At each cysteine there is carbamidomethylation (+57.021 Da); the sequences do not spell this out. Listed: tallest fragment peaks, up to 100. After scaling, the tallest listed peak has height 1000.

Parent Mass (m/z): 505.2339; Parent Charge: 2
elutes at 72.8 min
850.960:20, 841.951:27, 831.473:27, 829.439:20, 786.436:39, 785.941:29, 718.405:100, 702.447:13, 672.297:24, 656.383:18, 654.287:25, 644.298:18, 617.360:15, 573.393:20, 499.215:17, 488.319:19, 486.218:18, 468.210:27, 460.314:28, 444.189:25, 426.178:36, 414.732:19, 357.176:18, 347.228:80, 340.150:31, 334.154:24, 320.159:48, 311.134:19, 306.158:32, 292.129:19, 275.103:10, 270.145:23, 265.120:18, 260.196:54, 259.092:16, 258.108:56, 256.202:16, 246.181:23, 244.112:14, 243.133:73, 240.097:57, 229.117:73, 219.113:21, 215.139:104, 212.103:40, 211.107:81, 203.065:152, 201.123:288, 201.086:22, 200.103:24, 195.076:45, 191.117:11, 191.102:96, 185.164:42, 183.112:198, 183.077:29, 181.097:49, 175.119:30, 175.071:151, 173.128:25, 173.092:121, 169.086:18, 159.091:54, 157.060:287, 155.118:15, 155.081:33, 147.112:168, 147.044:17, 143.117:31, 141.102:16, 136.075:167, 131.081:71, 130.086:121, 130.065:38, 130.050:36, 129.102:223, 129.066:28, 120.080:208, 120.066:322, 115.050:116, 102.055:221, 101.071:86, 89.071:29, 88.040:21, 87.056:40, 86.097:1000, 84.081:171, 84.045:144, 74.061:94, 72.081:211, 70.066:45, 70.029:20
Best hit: EVEQWFAT, probability 0.98
Modified residues: none
Explained intensity: 33%
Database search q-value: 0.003
Measured neutral mass: 1008.453 Da
Termini: one end was not made by the enzyme
Peaks accounted for: [(120.07, "y1"), (201.12, "a2"), (102.06, "a1"), (72.08, "immonium V"), (120.08, "immonium F"), (84.05, "immonium E-H2O"), (173.09, "y2-H2O"), (191.10, "y2"), (74.06, "immonium T"), (101.07, "immonium Q"), (211.11, "b2-H2O"), (229.12, "b2"), (159.09, "immonium W"), (320.16, "y3-H2O"), (426.18, "EQW-H2O internal"), (340.15, "b3-H2O"), (468.21, "b4-H2O"), (654.29, "b5-H2O"), (444.19, "EQW internal"), (672.30, "b5"), (357.18, "VEQ internal"), (644.30, "a5"), (486.22, "b4")]

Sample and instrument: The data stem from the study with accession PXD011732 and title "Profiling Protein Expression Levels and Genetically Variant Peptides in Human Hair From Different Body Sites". The sample was sourced from Homo sapiens. Cleaved with trypsin. Instrument: Q Exactive; fragmentation: HCD.